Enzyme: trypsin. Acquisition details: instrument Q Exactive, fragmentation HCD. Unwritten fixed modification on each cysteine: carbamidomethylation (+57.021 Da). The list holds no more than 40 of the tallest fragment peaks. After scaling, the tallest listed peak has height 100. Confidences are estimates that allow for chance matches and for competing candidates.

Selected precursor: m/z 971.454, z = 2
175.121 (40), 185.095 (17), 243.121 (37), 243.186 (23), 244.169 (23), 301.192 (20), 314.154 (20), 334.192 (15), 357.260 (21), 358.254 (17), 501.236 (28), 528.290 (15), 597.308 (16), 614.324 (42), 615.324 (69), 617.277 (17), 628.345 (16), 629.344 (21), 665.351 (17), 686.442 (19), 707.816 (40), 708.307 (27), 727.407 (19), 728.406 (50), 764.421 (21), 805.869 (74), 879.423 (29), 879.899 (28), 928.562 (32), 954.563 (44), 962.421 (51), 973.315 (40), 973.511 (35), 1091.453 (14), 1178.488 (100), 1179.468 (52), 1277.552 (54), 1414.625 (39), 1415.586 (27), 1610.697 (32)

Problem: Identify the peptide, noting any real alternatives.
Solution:
1. SPFPVHVSEACNPNACR [high, 99%]

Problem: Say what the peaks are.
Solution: 175.121 is y1; 185.095 is b2; 314.154 is b3-H2O; 334.192 is int PVH; 528.290 is b5; 665.351 is b6; 707.816 is y12++; 764.421 is b7; 805.869 is y14++; 1091.453 is y9; 1178.488 is y10; 1277.552 is y11; 1414.625 is y12

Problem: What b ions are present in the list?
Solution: b2, b5, b6 and b7.

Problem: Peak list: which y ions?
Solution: y1, y9, y10, y11, y12 and y14.

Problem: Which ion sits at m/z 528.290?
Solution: m/z 528.290 = b5; the first 5 residues (SPFPV), charge 1+.